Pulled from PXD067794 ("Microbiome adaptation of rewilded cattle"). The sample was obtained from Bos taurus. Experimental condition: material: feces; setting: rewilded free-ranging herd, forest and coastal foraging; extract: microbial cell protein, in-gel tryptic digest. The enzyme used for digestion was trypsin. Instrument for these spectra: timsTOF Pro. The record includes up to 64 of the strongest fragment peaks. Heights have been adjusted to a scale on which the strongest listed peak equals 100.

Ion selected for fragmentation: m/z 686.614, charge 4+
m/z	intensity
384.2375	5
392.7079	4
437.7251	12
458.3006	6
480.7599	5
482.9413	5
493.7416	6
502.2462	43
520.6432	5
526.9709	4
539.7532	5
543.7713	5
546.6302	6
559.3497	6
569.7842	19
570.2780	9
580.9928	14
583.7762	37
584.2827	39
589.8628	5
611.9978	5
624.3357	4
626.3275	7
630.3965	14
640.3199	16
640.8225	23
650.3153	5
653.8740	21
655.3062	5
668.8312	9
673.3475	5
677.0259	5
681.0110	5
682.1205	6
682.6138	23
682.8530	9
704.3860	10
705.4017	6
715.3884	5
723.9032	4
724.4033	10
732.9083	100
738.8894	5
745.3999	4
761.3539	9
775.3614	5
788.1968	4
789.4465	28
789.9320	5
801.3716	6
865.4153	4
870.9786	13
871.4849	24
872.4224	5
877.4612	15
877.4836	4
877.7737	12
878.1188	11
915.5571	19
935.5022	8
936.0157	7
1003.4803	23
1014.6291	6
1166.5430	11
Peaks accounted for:
- 559.3497: y4+
- 630.3965: y5+ +A
- 915.5571: y8+ +TAI
- 1014.6291: y9+ +V
- 653.8740: y11++ +EY
- 704.3860: y12++ +T
- 732.9083: y13++ +G
- 789.4465: y14++ +L
- 870.9786: y15++ +Y
- 580.9928: y15+++
- 935.5022: y16++ +E
- 877.4612: y23+++
- 384.2375: b4+
- 745.3999: b7+ +PTY
- 437.7251: b8++ +E
- 1003.4803: b9+ +E
- 502.2462: b9++
- 1166.5430: b10+ +Y
- 583.7762: b10++
- 640.3199: b11++ +L
- 668.8312: b12++ +G
- 865.4153: b15++ +TEY
- 723.9032: y13-H2O++
- 724.4033: y13-NH3++
- 493.7416: b9-NH3++
- 775.3614: b14-NH3++
- 682.1205: precursor-H2O++++
- 584.2827: b10++ 13C
- 640.8225: b11++ 13C
- 871.4849: y15++ 13C
Proposed peptide: LGGRPTYEEYLGTEYVTAIANLK[+57.0215]K
Reliability: moderate, 65%
Not ruled out: LGGRPTYEEYLGTEYVTAIANLKK[+57.0215] (very low, 5%); something unlisted (very low, 30%)
Positional isomers that this scan does not fully resolve.
Precursor neutral mass: 2742.427 Da